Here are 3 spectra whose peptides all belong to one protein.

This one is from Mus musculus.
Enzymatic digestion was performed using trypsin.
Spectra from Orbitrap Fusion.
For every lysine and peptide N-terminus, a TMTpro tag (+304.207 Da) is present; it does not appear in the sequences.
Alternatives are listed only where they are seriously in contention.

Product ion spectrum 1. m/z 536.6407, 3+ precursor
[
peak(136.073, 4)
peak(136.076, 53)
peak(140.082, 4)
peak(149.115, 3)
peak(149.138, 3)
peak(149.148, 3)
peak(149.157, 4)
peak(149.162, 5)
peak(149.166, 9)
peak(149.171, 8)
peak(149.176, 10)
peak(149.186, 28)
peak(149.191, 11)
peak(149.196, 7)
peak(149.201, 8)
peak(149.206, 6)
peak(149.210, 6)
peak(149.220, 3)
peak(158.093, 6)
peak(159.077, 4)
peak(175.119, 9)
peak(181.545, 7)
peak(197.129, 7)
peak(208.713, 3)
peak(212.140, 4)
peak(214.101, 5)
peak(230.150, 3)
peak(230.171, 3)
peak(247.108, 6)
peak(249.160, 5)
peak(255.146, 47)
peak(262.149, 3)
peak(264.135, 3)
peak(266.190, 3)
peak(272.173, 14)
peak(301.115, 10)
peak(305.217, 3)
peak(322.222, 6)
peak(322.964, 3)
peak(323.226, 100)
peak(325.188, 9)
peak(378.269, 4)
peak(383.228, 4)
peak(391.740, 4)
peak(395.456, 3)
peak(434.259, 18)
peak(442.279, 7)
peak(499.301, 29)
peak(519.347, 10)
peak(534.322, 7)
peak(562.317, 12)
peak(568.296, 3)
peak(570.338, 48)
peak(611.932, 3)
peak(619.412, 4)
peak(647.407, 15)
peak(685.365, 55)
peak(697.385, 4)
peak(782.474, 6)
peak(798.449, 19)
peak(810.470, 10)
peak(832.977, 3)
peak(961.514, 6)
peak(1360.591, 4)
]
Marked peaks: imm Y = 136.076; y1-NH3 = 158.093; y1 = 175.119; y2-NH3 = 255.146; y2 = 272.173; DAGG internal = 301.115; intact tag = 305.217; GGIP internal = 325.188; y4 = 442.279; y5 = 499.301; b2 = 519.347; y6 = 570.338; a3 = 619.412; b3 = 647.407; y7 = 685.365; a4 = 782.474; y8 = 798.449; b4 = 810.470; y9 = 961.514
Plausible peptides:
1. ITQYLDAGGIPR, probability 0.99

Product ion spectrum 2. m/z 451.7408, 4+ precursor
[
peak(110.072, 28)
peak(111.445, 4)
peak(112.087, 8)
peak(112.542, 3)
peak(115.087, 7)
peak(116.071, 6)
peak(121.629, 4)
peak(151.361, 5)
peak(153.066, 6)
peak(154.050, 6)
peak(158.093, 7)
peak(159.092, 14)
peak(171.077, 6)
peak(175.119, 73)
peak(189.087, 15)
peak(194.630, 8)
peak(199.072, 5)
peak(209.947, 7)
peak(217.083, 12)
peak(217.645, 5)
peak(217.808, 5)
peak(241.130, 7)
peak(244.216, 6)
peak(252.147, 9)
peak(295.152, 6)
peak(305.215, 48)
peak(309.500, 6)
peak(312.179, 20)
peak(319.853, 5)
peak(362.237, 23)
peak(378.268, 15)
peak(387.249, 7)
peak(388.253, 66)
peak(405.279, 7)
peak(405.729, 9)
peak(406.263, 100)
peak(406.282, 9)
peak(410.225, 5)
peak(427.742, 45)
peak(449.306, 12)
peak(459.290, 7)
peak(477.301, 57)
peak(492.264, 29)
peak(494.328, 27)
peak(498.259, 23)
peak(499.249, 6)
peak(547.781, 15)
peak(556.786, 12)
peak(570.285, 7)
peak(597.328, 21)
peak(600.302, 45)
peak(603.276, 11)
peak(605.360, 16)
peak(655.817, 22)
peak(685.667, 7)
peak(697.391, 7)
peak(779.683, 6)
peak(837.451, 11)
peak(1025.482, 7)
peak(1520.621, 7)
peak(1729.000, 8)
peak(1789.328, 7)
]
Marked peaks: imm H = 110.072; imm R-NH3 = 112.087; y1-NH3 = 158.093; imm W = 159.092; y1 = 175.119; SE-CO internal = 189.087; SE-H2O internal = 199.072; SE internal = 217.083; y2-NH3 = 295.152; intact tag = 305.215; y2 = 312.179; a1 = 378.268; b1 = 406.263; y6++ = 427.742; a2 = 449.306; b2-H2O = 459.290; b2 = 477.301; y7++ = 492.264; y3 = 498.259; y8-H2O++ = 547.781; y8++ = 556.786; y4 = 597.328; y9++ = 600.302; b3 = 605.360; y10-NH3++ = 655.817; y6-NH3 = 837.451
Plausible peptides:
1. TAQSEETRVWHR, probability 0.99

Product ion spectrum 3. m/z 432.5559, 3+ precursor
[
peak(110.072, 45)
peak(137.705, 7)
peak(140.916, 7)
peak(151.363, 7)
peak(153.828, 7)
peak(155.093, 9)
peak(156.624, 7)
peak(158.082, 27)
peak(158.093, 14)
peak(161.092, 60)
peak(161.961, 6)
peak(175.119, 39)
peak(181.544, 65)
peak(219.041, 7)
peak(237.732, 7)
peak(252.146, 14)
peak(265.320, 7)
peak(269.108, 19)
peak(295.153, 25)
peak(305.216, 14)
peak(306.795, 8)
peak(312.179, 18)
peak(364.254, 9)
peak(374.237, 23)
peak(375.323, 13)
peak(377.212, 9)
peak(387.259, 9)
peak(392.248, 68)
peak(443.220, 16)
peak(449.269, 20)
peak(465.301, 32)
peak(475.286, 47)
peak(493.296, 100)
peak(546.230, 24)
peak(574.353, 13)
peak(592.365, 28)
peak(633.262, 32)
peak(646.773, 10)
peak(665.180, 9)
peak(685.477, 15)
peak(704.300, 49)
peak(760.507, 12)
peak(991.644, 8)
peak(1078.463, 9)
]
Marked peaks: imm H = 110.072; y1-NH3 = 158.093; y1 = 175.119; MH internal = 269.108; y2-NH3 = 295.153; intact tag = 305.216; y2 = 312.179; a1 = 364.254; b1 = 392.248; y3 = 443.220; a2 = 465.301; b2-H2O = 475.286; b2 = 493.296; y4 = 546.230; b3-H2O = 574.353; b3 = 592.365; y5 = 633.262; y6 = 704.300
Plausible peptides:
1. STVASCMHR, probability 0.99

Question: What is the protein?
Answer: Calcium/calmodulin-dependent protein kinase type II subunit alpha (Camk2a, P11798).

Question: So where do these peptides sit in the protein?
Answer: STVASCMHR (275-283), ITQYLDAGGIPR (434-445), TAQSEETRVWHR (446-457).

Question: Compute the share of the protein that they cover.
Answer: 33 of its 478 residues (7%).